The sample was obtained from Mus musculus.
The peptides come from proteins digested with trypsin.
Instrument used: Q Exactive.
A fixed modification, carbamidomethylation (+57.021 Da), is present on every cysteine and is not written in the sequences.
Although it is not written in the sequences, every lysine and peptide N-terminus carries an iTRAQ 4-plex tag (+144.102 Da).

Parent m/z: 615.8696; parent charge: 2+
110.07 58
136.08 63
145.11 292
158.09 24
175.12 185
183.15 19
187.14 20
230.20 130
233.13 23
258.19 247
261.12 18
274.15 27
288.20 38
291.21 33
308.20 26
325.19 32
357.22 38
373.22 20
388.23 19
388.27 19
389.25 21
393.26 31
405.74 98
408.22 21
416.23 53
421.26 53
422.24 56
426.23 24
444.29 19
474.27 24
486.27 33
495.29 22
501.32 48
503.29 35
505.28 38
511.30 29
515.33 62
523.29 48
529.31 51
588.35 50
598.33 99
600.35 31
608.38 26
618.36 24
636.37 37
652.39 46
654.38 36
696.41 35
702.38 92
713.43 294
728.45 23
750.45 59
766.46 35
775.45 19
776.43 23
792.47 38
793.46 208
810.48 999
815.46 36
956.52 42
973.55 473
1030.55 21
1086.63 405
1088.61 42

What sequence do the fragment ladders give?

A precursor at m/z 615.8696 with charge 2+ means a neutral mass of 1229.725 Da.

y ladder from the C-terminus, baseline water + proton = 19.018:
y1 175.12: +156.10 = R
y2 288.20: +113.08 = L/I
y3 389.25: +101.05 = T
y4 503.29: +114.04 = N
y6 713.43: +210.14 = a gap that could be L/I + P
y7 810.48: +97.05 = P
y8 973.55: +163.07 = Y
Intact peptide (MH+) less the final y ion: 257.18 = L/I with the terminal +144.10

b fragments, read from the N-terminus, starting with one proton (1.007):
b1 258.19: +257.18 = L/I with the terminal +144.10
b2 421.26: +163.07 = Y
b 728.45: +307.19 = a gap, left open

Together the steps give LYP{210.14}NTLR, with each open stretch written as its mass. Each L may be isoleucine.

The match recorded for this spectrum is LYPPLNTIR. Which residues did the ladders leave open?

PL weighs 210.137, for the gap of 210.14.
The peptide's calculated mass is 1229.725 Da.

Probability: 99%
Peak identities:
imm. Y	136.08
whole tag	145.11
y1-NH3	158.09
y1	175.12
a1	230.20
int(YP-CO)	233.13
b1	258.19
int(YP)	261.12
y2	288.20
int(PPL)	308.20
int(PLN)	325.19
y6^2	357.22
y3	389.25
a2	393.26
y7^2	405.74
b2	421.26
int(PPLN)	422.24
int(PLNT)	426.23
y4-NH3	486.27
y4	503.29
int(PPLNT)	523.29
int(PPLNTI)	636.37
y6-NH3	696.41
y6	713.43
b5	728.45
y7-H2O	792.47
y7-NH3	793.46
y7	810.48
y8-NH3	956.52
y8	973.55